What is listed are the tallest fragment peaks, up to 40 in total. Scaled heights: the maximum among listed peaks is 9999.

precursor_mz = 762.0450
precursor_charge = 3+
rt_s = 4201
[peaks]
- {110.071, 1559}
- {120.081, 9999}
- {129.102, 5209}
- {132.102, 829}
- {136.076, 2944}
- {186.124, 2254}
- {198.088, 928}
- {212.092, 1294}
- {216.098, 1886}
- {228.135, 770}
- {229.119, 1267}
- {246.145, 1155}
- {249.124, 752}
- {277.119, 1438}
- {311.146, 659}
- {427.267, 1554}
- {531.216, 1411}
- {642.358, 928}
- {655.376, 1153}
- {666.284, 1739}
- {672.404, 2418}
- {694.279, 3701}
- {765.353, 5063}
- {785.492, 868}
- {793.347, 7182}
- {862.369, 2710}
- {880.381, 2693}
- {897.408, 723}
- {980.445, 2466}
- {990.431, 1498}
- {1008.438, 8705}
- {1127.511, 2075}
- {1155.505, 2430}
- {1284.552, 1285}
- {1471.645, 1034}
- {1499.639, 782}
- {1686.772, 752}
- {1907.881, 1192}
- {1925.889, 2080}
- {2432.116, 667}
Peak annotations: 120.081 [immonium F]; 132.102 [y1]; 136.076 [immonium Y]; 186.124 [GK internal]; 198.088 [SQ-H2O internal]; 216.098 [SQ internal]; 228.135 [y2-H2O]; 229.119 [y2-NH3]; 246.145 [y2]; 249.124 [FE-CO internal]; 277.119 [FE internal]; 427.267 [LGKQ internal]; 531.216 [b5]; 655.376 [y6-NH3]; 666.284 [a6]; 672.404 [y6]; 694.279 [b6]; 765.353 [a7]; 785.492 [y7]; 793.347 [b7]; 862.369 [b8-H2O]; 880.381 [b8]; 980.445 [a9]; 990.431 [b9-H2O]; 1008.438 [b9]; 1127.511 [a10]; 1155.505 [b10]; 1284.552 [b11]; 1471.645 [a14]; 1499.639 [b14]; 1907.881 [b18-H2O]; 1925.889 [b18]
Assignment: DSGRDYVSQFEGSALGKQLNL
Confidence: high
Competing matches: none
Formula: C98H154N28O35
Share of listed intensity explained: 87%
Backbone bonds with an ion: 12 of 20
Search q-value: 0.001
Species: Homo sapiens

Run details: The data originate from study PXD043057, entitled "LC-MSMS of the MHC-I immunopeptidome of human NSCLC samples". Origin (species): Homo sapiens. Sample conditions: material: lung tumor tissue; clinical group: non-small cell lung carcinoma; extract: MHC class I immunoprecipitation (W6/32), eluted peptides. Was there a digestion step? No, the peptides were measured without protease treatment. The instrument in this experiment was orbitrap.